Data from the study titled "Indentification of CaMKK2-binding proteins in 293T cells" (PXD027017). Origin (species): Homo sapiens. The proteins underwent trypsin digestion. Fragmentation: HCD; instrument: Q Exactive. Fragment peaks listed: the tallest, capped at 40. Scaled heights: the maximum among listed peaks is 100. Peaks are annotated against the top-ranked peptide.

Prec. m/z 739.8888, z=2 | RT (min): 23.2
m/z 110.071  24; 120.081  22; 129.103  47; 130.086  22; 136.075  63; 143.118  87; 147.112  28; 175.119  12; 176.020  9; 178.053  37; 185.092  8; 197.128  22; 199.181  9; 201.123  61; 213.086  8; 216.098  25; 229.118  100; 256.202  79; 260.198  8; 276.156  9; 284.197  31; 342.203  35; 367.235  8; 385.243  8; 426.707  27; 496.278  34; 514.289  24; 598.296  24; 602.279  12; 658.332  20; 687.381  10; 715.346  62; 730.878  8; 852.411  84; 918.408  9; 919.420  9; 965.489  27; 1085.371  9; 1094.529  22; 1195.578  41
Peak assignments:
- 175.119: y1 +R
- 658.332: y8
- 715.346: y9 +G
- 852.411: y10 +H
- 426.707: y10²⁺
- 965.489: y11 +I
- 1094.529: y12 +E
- 1195.578: y13 +T
- 598.296: y13²⁺
- 284.197: b2 +(cam)-LL
- 385.243: b3 +T
- 514.289: b4 +E
- 367.235: b3-H2O
- 496.278: b4-H2O
- 143.118: a1
- 256.202: a2
- 730.878: precursor-H2O²⁺
- 185.092: PS internal
- 110.071: imm. H
Peptide: (cam)-LLTEIHGGAGGPSGR (0.60); alternatively none of these (0.40)
Neutral mass: 1477.763 Da